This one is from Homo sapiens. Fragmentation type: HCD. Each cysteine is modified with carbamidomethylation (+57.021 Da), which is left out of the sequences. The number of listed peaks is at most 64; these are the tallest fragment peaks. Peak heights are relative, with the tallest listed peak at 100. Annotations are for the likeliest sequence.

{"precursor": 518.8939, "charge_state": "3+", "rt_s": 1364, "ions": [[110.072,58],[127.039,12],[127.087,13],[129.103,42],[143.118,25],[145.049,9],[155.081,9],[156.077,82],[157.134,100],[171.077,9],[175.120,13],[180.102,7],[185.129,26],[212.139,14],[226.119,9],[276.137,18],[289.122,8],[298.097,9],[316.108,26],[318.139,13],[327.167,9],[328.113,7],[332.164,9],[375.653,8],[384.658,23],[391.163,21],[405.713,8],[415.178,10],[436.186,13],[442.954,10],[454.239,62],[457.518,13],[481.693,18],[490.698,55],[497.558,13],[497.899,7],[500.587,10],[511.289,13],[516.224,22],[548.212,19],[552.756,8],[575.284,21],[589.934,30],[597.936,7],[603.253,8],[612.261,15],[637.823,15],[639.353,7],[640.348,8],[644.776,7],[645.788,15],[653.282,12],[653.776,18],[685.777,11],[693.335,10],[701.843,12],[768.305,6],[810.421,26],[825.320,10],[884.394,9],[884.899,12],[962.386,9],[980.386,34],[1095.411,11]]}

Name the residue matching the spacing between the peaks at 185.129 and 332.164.
The gap comes to 147.035. The residue that fits is methionine (M) with oxidation, residue mass 147.035.

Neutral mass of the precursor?
Take the m/z, subtract 1.00728, multiply what remains by 3, and you get 1553.660 Da.

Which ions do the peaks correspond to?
{"imm. H": 110.072, "y1": 156.077, "a2": 157.134, "b2": 185.129, "internal M[Oxidation]K": 276.137, "y2-H2O": 298.097, "y2": 316.108, "y5-H2O++": 318.139, "internal DPD": 328.113, "b3": 332.164, "y6-H2O++": 375.653, "y6++": 384.658, "internal M[Oxidation]KD": 391.163, "y3": 415.178, "y11+++": 457.518, "y8-H2O++": 481.693, "y8++": 490.698, "parent-CH4SO+++": 497.558, "b5-CH4SO": 511.289, "y4": 516.224, "y9++": 548.212, "b5": 575.284, "y10-H2O++": 603.253, "y10++": 612.261, "y5": 653.282, "y11-CH4SO++": 653.776, "y11++": 685.777, "y6": 768.305, "y8-H2O": 962.386, "y8": 980.386, "y9": 1095.411}

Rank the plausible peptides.
AIM[Oxidation]KDPDDHTVCH [99%]